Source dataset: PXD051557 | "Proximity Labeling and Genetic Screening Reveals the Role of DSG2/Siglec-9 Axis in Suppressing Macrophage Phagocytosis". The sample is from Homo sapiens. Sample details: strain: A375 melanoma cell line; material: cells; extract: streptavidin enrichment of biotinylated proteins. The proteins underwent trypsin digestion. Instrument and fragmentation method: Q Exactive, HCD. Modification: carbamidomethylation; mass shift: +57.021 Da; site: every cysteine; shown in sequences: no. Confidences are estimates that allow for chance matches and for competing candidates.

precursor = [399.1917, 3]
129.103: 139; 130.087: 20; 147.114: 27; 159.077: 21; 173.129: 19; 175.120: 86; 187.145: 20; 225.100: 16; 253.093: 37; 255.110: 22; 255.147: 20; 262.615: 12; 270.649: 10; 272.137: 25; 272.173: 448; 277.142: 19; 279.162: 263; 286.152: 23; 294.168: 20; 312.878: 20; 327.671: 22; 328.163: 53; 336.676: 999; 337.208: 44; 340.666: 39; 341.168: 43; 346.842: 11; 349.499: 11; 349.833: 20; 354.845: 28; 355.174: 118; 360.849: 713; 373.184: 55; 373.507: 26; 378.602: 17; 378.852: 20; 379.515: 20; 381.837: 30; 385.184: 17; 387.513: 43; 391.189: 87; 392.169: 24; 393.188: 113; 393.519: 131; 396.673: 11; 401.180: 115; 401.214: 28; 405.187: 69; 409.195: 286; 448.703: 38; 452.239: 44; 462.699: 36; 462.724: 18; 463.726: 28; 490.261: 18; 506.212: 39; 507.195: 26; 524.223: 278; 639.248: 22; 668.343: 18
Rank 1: DHRDDREPR
Match confidence: 0.99
Other contenders: none close
PTMs: none; Formula: C46H74N20O18; Calculated mass: 1194.5490 Da; Error: +3.6 ppm; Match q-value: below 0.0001; From protein: Zinc finger CCCH domain-containing protein 13 (ZC3H13, Q5T200)
Peak annotations:
y1 175.12
a2 225.10
b2 253.09
y2-17 255.15
b4^2+ 262.62
y4-17^2+ 270.65
internal RD 272.14
y2 272.17
y4^2+ 279.16
internal RE 286.15
internal HR 294.17
y5-18^2+ 327.67
y5-17^2+ 328.16
y5^2+ 336.68
y8^3+ 360.85
y6-18^2+ 385.18
b3-18 391.19
b3-17 392.17
precursor-18^3+ 393.19
precursor-17^3+ 393.52
internal DRE 401.18
y3 401.21
b3 409.20
b7^2+ 462.70
y7-17^2+ 463.73
b4-18 506.21
b4-17 507.20
b4 524.22
b5 639.25